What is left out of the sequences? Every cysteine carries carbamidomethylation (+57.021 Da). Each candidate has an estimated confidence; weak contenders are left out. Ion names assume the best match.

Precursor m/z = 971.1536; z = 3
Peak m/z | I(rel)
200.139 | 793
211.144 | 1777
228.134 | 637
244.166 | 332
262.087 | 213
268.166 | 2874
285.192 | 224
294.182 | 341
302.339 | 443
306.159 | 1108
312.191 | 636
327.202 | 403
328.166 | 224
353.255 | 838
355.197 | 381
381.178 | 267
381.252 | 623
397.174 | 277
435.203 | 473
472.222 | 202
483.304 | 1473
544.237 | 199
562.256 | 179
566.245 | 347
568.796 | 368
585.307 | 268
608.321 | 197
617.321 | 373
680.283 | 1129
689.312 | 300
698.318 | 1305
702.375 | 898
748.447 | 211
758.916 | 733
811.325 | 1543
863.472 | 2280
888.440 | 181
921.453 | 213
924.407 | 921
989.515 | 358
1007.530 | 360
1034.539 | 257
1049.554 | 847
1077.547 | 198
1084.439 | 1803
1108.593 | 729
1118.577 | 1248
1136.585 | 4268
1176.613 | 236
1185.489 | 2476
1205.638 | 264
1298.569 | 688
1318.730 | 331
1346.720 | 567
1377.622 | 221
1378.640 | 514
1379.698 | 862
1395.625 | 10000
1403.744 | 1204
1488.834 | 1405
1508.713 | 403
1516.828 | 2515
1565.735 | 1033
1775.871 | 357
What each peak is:
306.159 → y2 +MR
435.203 → y3 +E
566.245 → y4 +M
680.283 → y5 +N
811.325 → y6 +M
924.407 → y7 +L
1084.439 → y8 +C
1185.489 → y9 +T
1298.569 → y10 +L
1395.625 → y11 +P
698.318 → y11(2+)
1508.713 → y12 +L
1565.735 → y13 +G
1775.871 → y15 +PI
888.440 → y15(2+)
228.134 → b2 +NL
327.202 → b3 +V
483.304 → b4 +R
748.447 → b7 +PPA
863.472 → b8 +D
1049.554 → b9 +W
1136.585 → b10 +S
568.796 → b10(2+)
617.321 → b11(2+) +P
1346.720 → b12 +I
1403.744 → b13 +G
702.375 → b13(2+)
1516.828 → b14 +L
758.916 → b14(2+)
1377.622 → y11-H2O
689.312 → y11-H2O(2+)
1118.577 → b10-H2O
608.321 → b11-H2O(2+)
200.139 → a2
1108.593 → a10
1318.730 → a12
1488.834 → a14
211.144 → internal PI
262.087 → internal TC
268.166 → internal PIG
294.182 → internal PLT-H2O
312.191 → internal PLT
355.197 → internal SPIG
381.178 → internal PPAD
381.252 → internal PIGL
472.222 → internal PLTC
585.307 → internal PLTCL
Top candidate: NLVRPPADWSPIGLPLTCLMNMEMR 0.99
Modifications: only the fixed ones; Precursor mass error: +0.4 ppm; Share of listed intensity explained: 90%; Bond coverage: 20 of 24; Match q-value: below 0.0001

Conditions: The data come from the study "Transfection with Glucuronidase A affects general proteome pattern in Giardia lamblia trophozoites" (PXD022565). The sample derives from Giardia duodenalis assemblage B. Sample details: strain: WBC6; material: trophozoites; genotype: wild type (untransfected); medium: modified TYI-S-33. For digestion, trypsin was used. MS/MS on Q Exactive HF, fragmentation by HCD.